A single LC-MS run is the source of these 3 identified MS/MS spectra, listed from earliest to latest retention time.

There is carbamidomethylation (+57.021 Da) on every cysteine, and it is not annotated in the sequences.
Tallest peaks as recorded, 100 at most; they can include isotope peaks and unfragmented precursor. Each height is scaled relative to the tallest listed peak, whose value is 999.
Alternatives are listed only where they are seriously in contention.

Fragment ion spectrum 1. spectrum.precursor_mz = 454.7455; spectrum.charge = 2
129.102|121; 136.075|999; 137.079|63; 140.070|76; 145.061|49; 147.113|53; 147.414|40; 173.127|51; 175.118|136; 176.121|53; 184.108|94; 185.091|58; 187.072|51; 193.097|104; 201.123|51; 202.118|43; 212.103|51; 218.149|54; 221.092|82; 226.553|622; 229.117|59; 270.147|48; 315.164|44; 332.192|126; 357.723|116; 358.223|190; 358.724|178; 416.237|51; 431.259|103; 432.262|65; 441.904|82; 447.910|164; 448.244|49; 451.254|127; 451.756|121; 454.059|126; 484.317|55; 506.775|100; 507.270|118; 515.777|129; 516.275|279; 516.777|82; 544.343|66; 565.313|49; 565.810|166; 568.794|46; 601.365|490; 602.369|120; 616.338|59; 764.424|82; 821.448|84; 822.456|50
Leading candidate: SGYGLVNAK
P(correct): 99%
Lower-ranked matches: nothing close
What each peak is: imm. Y 136.075, y6 601.365, y3 332.192, y1-H2O 129.102, y6 M+1 602.369, y4 431.259, y8 821.448, y7 764.424, y5 544.343, imm. Y M+1 137.079, y2 218.149, y1 147.113, y2-NH3 201.123, y8 M+1 822.456, b2 145.061, y3-NH3 315.164

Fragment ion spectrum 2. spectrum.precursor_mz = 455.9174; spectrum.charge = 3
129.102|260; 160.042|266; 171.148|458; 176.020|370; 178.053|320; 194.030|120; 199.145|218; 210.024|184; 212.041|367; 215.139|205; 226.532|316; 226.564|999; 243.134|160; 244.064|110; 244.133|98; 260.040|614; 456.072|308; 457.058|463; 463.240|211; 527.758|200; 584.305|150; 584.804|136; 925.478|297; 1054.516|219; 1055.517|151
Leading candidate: VVIESTGKFTER
P(correct): 85%
Lower-ranked matches: nothing close
What each peak is: a2 171.148, y8 925.478, y9 1054.516, b2 199.145, y8++ 463.240, y9++ 527.758, y9 M+1 1055.517, y10++ 584.305, y10++ M+1 584.804

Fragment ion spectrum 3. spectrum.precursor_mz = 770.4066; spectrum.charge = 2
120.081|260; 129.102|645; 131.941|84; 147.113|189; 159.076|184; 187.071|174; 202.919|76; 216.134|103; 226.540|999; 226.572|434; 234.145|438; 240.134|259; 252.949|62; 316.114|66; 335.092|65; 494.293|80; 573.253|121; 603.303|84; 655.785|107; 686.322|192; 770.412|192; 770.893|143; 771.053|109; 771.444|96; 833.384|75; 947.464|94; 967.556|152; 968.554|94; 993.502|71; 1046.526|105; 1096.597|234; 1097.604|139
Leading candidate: DAEKEFLNVFISK
P(correct): 99%
Lower-ranked matches: nothing close
What each peak is: y1-H2O 129.102, y2 234.145, imm. F 120.081, y9 1096.597, prec++ 770.412, y1 147.113, a2 159.076, b2 187.071, y8 967.556, y9 M+1 1097.604, b5 573.253, b9 1046.526, y2-H2O 216.134, y8 M+1 968.554, b8 947.464, y4 494.293, b3 316.114

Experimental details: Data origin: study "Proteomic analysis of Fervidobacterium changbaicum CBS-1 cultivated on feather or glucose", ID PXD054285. The sample comes from Fervidobacterium changbaicum. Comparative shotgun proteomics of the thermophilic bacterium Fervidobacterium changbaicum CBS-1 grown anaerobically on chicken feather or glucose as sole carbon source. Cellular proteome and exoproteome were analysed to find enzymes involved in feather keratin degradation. Conditions of this sample: strain: CBS-1; genome: CP026721. Proteolysis: trypsin. Instrument used: Orbitrap Exploris 480.